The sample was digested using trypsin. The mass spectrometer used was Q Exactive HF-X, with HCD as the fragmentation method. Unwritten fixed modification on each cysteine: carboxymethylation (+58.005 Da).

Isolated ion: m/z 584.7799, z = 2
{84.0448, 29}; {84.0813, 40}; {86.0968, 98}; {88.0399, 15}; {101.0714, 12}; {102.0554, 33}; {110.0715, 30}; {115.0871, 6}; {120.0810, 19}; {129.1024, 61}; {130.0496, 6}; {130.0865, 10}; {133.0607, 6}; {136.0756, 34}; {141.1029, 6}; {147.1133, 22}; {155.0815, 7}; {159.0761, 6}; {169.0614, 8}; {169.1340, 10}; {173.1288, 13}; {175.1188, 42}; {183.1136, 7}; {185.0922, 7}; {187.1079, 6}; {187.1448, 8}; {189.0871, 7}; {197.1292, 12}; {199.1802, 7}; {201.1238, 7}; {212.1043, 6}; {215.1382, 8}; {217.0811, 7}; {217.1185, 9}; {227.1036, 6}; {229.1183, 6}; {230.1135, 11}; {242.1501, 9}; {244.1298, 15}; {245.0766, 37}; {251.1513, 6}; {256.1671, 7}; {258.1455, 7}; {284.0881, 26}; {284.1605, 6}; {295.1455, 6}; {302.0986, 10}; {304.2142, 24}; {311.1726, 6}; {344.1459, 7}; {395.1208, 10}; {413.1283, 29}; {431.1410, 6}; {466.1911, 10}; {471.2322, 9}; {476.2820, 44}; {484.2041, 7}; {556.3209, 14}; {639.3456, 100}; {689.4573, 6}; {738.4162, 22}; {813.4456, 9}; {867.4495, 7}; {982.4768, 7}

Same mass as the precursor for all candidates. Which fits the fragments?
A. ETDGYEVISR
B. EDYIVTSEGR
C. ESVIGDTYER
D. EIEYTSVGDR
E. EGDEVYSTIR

(E)

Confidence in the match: 99%
Interpreted peaks: 639.3456: y5 | 86.0968: imm L/I | 476.2820: y4 | 175.1188: y1 | 245.0766: internal DE | 136.0756: imm Y | 102.0554: a1 | 84.0448: imm E-H2O | 413.1283: b4-H2O | 284.0881: b3-H2O | 738.4162: y6 | 88.0399: imm D | 197.1292: internal TI-H2O | 302.0986: b3 | 215.1382: internal TI | 169.0614: b2-H2O | 187.1448: internal TI-CO | 867.4495: y7 | 344.1459: internal DEV | 217.0811: internal DE-CO | 982.4768: y8 | 201.1238: internal EV-CO | 189.0871: internal ST | 431.1410: b4 | 311.1726: y5-H2O++ | 159.0761: a2 | 229.1183: internal EV